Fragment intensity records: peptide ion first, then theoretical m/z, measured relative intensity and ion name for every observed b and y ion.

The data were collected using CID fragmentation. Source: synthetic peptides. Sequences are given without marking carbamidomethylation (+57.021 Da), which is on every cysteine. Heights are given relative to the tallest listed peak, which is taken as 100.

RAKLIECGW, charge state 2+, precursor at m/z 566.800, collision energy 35
205.097 12 y1
228.146 6 b2
235.166 1 b4(2+)
262.119 29 y2
356.229 21 b6(2+)
356.240 21 b3
422.149 62 y3
436.245 34 b7(2+)
453.231 1 y7(2+)
464.755 25 b8(2+)
469.325 30 b4
551.192 15 y4
582.409 82 b5
664.276 10 y5
711.451 100 b6
777.360 6 y6
871.482 10 b7
905.455 5 y7
928.503 19 b8
976.492 3 y8

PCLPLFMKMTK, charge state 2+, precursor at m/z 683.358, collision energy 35
248.160 1 y2
258.091 28 b2
319.672 1 y5(2+)
371.175 26 b3
379.201 4 y3
393.206 1 y6(2+)
449.748 1 y7(2+)
468.228 1 b4
498.274 1 y8(2+)
507.296 5 y4
554.817 3 y9(2+)
559.782 1 b9(2+)
581.312 4 b5
610.305 4 b10(2+)
634.832 20 y10(2+)
638.336 17 y5
728.380 5 b6
785.405 9 y6
859.420 5 b7
898.489 4 y7
987.515 3 b8
995.542 100 y8
1108.626 30 y9
1118.556 4 b9
1219.604 4 b10
1268.656 3 y10

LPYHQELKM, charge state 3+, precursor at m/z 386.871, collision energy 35
150.058 2 y1
196.122 1 y3(2+)
211.144 3 b2
256.137 1 b4(2+)
278.153 2 y2
320.166 1 b5(2+)
324.673 3 y5(2+)
374.207 1 b3
391.237 1 y3
393.202 2 y6(2+)
441.229 1 b7(2+)
474.734 22 y7(2+)
505.277 6 b8(2+)
511.266 3 b4
520.280 1 y4
523.260 100 y8(2+)
639.325 1 b5
648.339 1 y5
768.367 2 b6
785.397 1 y6
881.452 1 b7
948.461 1 y7

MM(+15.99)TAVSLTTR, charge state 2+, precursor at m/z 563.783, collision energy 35
175.119 2 y1
276.167 3 y2
279.083 30 b2
289.169 1 y5(2+)
374.222 1 y7(2+)
377.214 14 y3
380.131 10 b3
424.745 1 y8(2+)
451.168 18 b4
490.298 8 y4
498.263 12 y9(2+)
550.236 14 b5
577.330 53 y5
637.268 2 b6
676.399 42 y6
747.436 23 y7
750.352 3 b7
848.484 100 y8
851.400 1 b8
952.448 2 b9
995.519 4 y9

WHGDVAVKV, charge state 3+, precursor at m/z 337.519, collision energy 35
118.086 11 y1
173.128 5 y3(2+)
191.087 1 b3(2+)
208.647 55 y4(2+)
246.181 17 y2
248.601 9 b4(2+)
258.181 8 y5(2+)
298.135 41 b5(2+)
324.146 25 b2
344.205 1 y7(2+)
345.250 100 y3
381.167 1 b3
383.188 3 b7(2+)
412.735 16 y8(2+)
416.287 75 y4
447.235 9 b8(2+)
496.194 22 b4
515.355 3 y5
595.262 28 b5
666.299 2 b6